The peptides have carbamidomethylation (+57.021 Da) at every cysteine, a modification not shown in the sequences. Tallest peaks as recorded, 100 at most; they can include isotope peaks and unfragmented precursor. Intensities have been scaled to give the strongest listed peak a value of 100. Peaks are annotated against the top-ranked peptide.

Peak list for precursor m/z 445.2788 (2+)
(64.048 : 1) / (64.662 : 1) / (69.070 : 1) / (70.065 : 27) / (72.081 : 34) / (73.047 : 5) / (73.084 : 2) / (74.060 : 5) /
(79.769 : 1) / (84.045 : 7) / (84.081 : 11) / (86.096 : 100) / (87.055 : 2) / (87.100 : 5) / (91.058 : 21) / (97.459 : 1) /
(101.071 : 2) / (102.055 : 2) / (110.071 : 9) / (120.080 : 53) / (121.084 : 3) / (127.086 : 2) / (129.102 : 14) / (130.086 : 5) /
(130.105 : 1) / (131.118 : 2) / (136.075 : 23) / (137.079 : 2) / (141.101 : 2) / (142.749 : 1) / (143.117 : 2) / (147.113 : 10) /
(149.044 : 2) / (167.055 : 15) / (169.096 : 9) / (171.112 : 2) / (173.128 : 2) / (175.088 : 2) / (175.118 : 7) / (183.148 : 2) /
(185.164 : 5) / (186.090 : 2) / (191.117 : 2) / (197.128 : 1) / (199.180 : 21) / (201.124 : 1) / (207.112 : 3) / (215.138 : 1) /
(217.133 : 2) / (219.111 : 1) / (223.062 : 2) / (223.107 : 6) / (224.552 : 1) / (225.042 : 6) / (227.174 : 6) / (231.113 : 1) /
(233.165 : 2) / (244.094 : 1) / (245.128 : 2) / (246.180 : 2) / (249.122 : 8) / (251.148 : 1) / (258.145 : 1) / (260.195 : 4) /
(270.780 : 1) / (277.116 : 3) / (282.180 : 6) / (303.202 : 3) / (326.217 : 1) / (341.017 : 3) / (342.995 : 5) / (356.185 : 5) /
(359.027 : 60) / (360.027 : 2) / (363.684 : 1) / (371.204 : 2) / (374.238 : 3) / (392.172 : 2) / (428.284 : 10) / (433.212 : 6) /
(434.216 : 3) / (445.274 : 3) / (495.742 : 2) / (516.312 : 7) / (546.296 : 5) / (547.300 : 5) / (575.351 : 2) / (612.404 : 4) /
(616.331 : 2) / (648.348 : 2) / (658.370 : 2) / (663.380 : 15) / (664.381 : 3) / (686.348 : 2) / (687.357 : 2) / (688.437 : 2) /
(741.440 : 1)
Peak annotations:
147.113  y1
246.180  y2
303.202  y3
663.380  y7
227.174  b2
374.238  b3
516.312  b5
129.102  y1-H2O
130.086  y1-NH3
199.180  a2
445.274  precursor^2+
191.117  internal FA-CO
219.111  internal FA
72.081  imm V
84.081  imm K-NH3
86.096  imm L/I
120.080  imm F
73.084  imm V M+1
87.100  imm L/I M+1
121.084  imm F M+1
130.105  y1-H2O M+1
664.381  y7 M+1
Best candidate: LLFAAAGVK
Certainty: 99%
PTMs: none
Elemental formula: C43H72N10O10
Calculated mass: 888.5433 Da
Precursor error: -0.3 ppm
Share of listed intensity explained: 46%
Bonds covered: 6 of 8
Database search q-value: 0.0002
From protein: HPGDS (MEDL_28733, A0A8S3SDA4)
Residues: 21-29
Stretches of unproven order: none

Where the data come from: In terms of species, the sample is from Mytilus edulis. Sample details: material: digestive gland mitochondria; extract: phosphoprotein enrichment; treatment: hypoxia-reoxygenation (10 min anoxia, 15 min reoxygenation). Proteins were subjected to digestion with trypsin. Recorded on Q Exactive.